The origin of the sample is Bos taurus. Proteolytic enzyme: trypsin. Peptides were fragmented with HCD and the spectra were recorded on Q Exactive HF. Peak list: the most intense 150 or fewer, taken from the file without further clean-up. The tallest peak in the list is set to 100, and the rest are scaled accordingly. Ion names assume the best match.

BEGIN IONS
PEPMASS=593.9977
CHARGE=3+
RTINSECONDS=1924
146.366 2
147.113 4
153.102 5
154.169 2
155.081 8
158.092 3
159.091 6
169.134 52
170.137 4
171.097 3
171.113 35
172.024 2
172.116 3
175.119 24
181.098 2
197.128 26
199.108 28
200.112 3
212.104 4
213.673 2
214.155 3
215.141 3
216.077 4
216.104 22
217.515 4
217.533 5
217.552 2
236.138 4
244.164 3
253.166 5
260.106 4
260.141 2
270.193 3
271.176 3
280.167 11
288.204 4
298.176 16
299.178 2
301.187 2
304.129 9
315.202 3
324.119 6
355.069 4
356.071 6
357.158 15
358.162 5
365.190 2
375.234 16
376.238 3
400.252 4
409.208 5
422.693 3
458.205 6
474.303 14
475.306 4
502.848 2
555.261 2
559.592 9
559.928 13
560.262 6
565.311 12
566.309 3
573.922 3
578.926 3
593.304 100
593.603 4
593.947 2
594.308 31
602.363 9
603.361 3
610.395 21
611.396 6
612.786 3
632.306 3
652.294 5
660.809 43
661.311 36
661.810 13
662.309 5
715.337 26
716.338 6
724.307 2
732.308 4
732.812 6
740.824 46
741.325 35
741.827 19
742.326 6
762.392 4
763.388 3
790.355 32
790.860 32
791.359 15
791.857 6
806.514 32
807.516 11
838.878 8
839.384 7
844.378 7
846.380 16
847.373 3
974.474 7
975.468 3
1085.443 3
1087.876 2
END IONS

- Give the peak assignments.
  y1	147.113
y2	244.164
y3	301.187
y4	400.252
y6	610.395
y8	806.514
b2	270.193
b6	715.337
b7	846.380
b8	974.474
b2-NH3	253.166
y6 iso1	611.396
b6 iso1	716.338
y8 iso1	807.516

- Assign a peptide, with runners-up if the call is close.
  LRNESDMKPVPIVGPK
Probability correct: 99%
Next best: none close

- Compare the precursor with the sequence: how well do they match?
  Referenced to the computed m/z of 593.9977, the error is 0.0 ppm.

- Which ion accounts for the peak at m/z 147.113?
  The signal at m/z 147.113 corresponds to y1, namely the last residue (K), charge 1+.

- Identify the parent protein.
  Saccharopine dehydrogenase-like oxidoreductase (SCCPDH, Q3T067), residues 213 to 228.